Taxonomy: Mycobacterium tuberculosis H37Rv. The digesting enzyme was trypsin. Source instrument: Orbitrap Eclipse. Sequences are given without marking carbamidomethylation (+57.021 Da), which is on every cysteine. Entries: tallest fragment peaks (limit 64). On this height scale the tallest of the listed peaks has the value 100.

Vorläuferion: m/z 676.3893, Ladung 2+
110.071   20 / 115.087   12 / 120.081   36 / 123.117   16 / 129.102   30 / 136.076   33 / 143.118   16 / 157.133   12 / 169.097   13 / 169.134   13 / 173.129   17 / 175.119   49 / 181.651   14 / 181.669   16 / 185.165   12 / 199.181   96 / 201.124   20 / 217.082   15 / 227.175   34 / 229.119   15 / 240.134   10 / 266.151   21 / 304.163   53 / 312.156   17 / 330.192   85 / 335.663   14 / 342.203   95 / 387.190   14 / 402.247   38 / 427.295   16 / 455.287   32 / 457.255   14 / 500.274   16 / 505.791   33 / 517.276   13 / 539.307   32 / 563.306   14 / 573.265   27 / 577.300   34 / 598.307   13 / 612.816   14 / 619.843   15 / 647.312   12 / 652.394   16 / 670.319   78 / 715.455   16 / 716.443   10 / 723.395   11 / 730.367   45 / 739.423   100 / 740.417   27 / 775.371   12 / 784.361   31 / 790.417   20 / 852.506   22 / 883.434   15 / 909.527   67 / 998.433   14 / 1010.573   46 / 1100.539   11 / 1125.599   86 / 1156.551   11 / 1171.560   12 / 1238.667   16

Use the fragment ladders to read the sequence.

The neutral mass is 1350.764 Da for the 2+ precursor at m/z 676.3893.

y series (read from the C-terminus; start 19.018, water plus a proton):
y1 175.119: +156.101 = R
y3 402.247: +227.128 = a gap consistent with A + R, or L/I + N, or Q + V
y4 539.307: +137.060 = H
y5 652.394: +113.087 = L/I
y6 739.423: +87.029 = S
y7 852.506: +113.083 = L/I
y8 909.527: +57.021 = G
y9 1010.573: +101.046 = T
y10 1125.599: +115.026 = D
Mass difference, last y ion to MH+: 226.17 = a mass that would fit L/I + L/I

Reading from the N-terminal end, the b series starts at a proton (1.007):
b2 227.175: +226.168 = a mass that would fit L/I + L/I
b3 342.203: +115.028 = D
b5 500.274: +158.071 = a gap consistent with A + S, or G + T

Sequence with mass gaps: [gap 226.168]DTGLSLH[gap 227.128]R. I and L are not distinguished.

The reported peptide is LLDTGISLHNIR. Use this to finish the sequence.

- LL: calculated 226.168, observed 226.168
- NI: calculated 227.127, observed 227.128
Peptide mass: 1350.762 Da (calculated).

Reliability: 0.99
Ions assigned: 175.119 (y1), 402.247 (y3), 539.307 (y4), 652.394 (y5), 739.423 (y6), 852.506 (y7), 909.527 (y8), 1010.573 (y9), 505.791 (y9++), 1125.599 (y10), 563.306 (y10++), 619.843 (y11++), 227.175 (b2), 342.203 (b3), 500.274 (b5), 199.181 (a2), 173.129 (int. IS-CO), 201.124 (int. IS), 217.082 (int. DT), 229.119 (int. LD), 387.190 (int. LDTG), 110.071 (Imm-H)
Another precursor seems to contribute: LLDLLPPAPVDVNPPGDER (3+), giving 304.163 (y2), 455.287 (b4), 573.265 (y5), 670.319 (y6), 784.361 (y7), 883.434 (y8)